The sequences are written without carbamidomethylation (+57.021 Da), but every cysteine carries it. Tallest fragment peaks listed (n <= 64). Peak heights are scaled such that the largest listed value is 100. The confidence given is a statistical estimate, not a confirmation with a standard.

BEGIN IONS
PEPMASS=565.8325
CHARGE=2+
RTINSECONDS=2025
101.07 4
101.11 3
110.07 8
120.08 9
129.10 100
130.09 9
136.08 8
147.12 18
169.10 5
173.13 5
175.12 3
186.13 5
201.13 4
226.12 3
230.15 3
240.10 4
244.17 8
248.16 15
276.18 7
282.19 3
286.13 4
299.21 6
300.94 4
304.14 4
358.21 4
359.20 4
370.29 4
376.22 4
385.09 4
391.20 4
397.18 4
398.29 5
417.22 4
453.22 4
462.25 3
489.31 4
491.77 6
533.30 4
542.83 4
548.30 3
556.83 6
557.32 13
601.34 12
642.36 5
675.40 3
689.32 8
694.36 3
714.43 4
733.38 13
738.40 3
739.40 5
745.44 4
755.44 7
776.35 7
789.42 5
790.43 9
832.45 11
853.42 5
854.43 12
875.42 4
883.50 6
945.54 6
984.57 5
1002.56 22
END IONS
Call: KGLVS(+27.99)EIQTK
Probability: 90%
Chemical formula: C49H87N13O17
Matched intensity: 57%
Bonds covered: 8 of 9
From protein: Large ribosomal subunit protein uL10 (rplJ, A0A1D2L463)
Stretches of unproven order: S5-E6
Explained peaks: 147.12 y1, 248.16 y2, 376.22 y3, 489.31 y4, 733.38 y6, 832.45 y7, 945.54 y8, 1002.56 y9, 186.13 b2, 299.21 b3, 398.29 b4, 642.36 b6, 755.44 b7, 883.50 b8, 129.10 y1-H2O, 130.09 y1-NH3, 230.15 y2-H2O, 358.21 y3-H2O, 359.20 y3-NH3, 169.10 b2-NH3, 282.19 b3-NH3, 101.11 a1, 370.29 a4, 557.32 parent-NH3^2, 101.07 Imm-Q

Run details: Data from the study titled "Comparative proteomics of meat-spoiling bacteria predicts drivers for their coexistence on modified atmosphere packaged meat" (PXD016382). Sample conditions: material: bacterial cells; medium: meat simulation medium; time: exponential growth phase. The digestion used trypsin. Tandem mass spectra were obtained on Q Exactive HF-X by means of HCD fragmentation.